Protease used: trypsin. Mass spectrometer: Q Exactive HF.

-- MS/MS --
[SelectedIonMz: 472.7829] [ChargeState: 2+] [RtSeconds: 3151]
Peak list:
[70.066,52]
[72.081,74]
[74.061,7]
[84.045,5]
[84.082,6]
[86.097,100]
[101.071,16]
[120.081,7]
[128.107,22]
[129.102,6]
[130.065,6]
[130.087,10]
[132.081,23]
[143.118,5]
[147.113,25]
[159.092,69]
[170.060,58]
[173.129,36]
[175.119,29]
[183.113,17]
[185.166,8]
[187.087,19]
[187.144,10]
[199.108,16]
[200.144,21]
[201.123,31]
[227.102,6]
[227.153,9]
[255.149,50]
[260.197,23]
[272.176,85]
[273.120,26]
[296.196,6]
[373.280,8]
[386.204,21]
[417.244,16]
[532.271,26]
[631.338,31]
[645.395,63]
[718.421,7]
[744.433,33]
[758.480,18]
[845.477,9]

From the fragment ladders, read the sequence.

The uncharged mass of the precursor at m/z 472.7829 (2+) is 943.551 Da.

Here is the y series, read from the C-terminus and starting from water plus a proton (19.018):
y1 147.113: +128.095 = K
y2 260.197: +113.084 = L/I
y3 373.280: +113.083 = L/I
y(n) 645.395: +272.115 = an open gap
y(n) 758.480: +113.085 = L/I
From: last y ion; to: whole peptide (MH+); difference: 186.08 = W

What the steps support is WL[272.115]LLK; they leave the rest open. I and L are not distinguished.

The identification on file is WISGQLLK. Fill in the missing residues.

SGQ weighs 272.112, for the gap of 272.115.
Its calculated mass is 943.549 Da, and the precursor gives 943.551.

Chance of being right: 99%
Peak labels:
- 86.097: immonium L/I
- 272.176: a2+
- 159.092: immonium W
- 645.395: y6+
- 273.120: internal-SGQ
- 147.113: y1+
- 260.197: y2+
- 386.204: internal-ISGQ
- 758.480: y7+
- 101.071: immonium Q
- 130.087: y1-NH3+
- 373.280: y3+
- 129.102: y1-H2O+
- 84.082: immonium K-NH3
- 84.045: immonium Q-NH3